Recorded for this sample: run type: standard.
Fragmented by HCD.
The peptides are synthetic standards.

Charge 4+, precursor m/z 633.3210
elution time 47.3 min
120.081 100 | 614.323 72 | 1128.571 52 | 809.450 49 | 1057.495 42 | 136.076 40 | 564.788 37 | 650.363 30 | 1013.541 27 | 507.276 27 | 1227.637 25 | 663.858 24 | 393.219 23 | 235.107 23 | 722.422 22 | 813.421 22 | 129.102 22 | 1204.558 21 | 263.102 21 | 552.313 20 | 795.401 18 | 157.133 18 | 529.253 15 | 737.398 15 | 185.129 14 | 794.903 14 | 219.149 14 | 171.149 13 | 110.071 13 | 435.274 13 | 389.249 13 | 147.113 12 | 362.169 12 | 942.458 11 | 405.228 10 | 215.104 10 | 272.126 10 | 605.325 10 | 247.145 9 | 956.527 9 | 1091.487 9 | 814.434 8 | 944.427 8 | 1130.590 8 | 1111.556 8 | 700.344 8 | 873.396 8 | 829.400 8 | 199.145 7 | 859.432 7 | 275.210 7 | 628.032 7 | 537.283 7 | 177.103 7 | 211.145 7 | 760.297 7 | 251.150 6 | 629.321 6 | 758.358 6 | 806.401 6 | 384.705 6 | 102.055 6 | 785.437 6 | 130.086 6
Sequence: LAIHSQYEDFVVDGFSGLYNKK [high]
Molecular formula: C117H172N28O35; Matched intensity: 88%; Backbone bonds with an ion: 18 of 21; Neutral mass: 2529.255 Da; Stretches of unproven order: I3-H4, S5-Q6, G17-L18
Peaks accounted for:
  120.081 immonium F
  614.323 y11^2
  1128.571 y10
  809.450 y7
  1057.495 b9
  136.076 immonium Y
  564.788 y10^2
  650.363 b6
  1013.541 y9
  507.276 y9^2
  1227.637 y11
  663.858 y12^2
  235.107 int(FS)
  722.422 y6
  813.421 b7
  129.102 y1-H2O
  1204.558 b10
  263.102 int(DF)
  552.313 y4
  795.401 b21^3
  157.133 a2
  529.253 b9^2
  737.398 y13^2
  185.129 b2
  794.903 y14^2
  219.149 int(FV-CO)
  171.149 int(VV-CO)
  110.071 immonium H
  435.274 b4
  389.249 y3
  147.113 y1
  362.169 int(DFV)
  942.458 b8
  405.228 y7^2
  215.104 int(VD)
  272.126 int(VDG)
  605.325 y11-H2O^2
  247.145 int(FV)
  956.527 y8
  1111.556 y10-NH3
  199.145 int(VV)
  859.432 y15^2
  275.210 y2
  251.150 int(IH)
  806.401 y21^3
  102.055 immonium E
  130.086 y1-NH3